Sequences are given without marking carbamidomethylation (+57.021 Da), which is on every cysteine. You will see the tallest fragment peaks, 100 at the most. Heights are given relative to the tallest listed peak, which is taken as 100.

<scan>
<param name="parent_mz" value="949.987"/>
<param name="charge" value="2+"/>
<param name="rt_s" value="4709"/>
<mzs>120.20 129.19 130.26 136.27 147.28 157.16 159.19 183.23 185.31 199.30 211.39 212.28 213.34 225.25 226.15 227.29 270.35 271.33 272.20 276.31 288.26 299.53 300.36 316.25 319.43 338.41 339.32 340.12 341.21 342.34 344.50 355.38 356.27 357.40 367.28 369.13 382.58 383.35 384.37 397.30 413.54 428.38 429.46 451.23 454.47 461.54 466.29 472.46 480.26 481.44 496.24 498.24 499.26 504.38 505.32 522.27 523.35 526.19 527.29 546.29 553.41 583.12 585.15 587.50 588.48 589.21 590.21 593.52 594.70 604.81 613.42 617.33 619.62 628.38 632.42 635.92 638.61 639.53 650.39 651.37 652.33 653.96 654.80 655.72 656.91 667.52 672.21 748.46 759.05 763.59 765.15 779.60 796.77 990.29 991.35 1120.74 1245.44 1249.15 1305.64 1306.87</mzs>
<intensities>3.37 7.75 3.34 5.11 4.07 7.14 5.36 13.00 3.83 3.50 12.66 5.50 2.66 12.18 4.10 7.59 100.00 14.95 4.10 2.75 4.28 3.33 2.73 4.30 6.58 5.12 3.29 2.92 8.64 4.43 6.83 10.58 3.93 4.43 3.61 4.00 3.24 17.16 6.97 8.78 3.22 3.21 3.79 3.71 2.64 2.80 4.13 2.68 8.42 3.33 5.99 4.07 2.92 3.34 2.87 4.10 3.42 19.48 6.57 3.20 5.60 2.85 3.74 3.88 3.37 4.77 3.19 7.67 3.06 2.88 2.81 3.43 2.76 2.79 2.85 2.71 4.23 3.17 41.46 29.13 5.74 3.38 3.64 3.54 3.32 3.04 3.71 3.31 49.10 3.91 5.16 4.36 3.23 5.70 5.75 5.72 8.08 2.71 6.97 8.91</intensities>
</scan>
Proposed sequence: GVILPIWEPQ(deam)DPSFGDK
Confidence: 0.95
PTMs: deamidation on Q10
Formula: C89H131N19O27
Calculated mass: 1897.9462 Da
Matched intensity: 42%
Ion assignments: 147.28 (y1), 319.43 (y3), 466.29 (y4), 553.41 (y5), 650.39 (y6), 1306.87 (y11), 759.05 (y13(2+)), 157.16 (b2), 270.35 (b3), 383.35 (b4), 480.26 (b5), 593.52 (b6), 779.60 (b7), 632.42 (y6-H2O), 748.46 (y7-NH3), 355.38 (a4), 120.20 (immonium F), 159.19 (immonium W), 481.44 (b5 M+1), 594.70 (b6 M+1)

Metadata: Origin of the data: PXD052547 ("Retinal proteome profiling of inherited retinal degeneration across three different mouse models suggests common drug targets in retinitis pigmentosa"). Taxon: Mus musculus. Experimental condition: material: retina; genotype: RhoP23H/WT heterozygous; health: retinitis pigmentosa model (autosomal dominant). Proteins were proteolysed with trypsin. Setup: Orbitrap Fusion Lumos, HCD. Fragments were measured at unit resolution, so match them within 0.5 m/z.